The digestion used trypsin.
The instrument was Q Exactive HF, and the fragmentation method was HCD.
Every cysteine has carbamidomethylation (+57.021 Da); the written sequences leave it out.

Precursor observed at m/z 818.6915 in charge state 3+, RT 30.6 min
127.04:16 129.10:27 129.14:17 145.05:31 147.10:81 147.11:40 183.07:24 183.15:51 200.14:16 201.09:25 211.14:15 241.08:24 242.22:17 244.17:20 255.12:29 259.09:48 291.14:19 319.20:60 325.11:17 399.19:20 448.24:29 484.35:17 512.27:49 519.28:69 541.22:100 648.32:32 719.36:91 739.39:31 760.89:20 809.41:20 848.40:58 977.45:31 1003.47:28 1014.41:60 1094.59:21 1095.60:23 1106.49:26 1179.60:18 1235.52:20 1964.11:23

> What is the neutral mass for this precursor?
It is 2453.053 Da, since (m/z − 1.00728) × 3 gives that value.

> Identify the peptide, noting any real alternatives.
VSDPISTSESSEEEEEAEAETAK (confidence 0.99)

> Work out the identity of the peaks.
[(129.10, "y1-18"), (147.11, "y1"), (183.15, "internal-PI-28"), (200.14, "y2-18"), (201.09, "internal-EA"), (211.14, "internal-PI"), (241.08, "internal-EE-18"), (259.09, "internal-EE"), (319.20, "y3"), (399.19, "b4"), (448.24, "y4"), (512.27, "b5"), (519.28, "y5"), (648.32, "y6"), (719.36, "y7"), (848.40, "y8"), (977.45, "y9"), (1003.47, "b10"), (1106.49, "y10"), (1235.52, "y11")]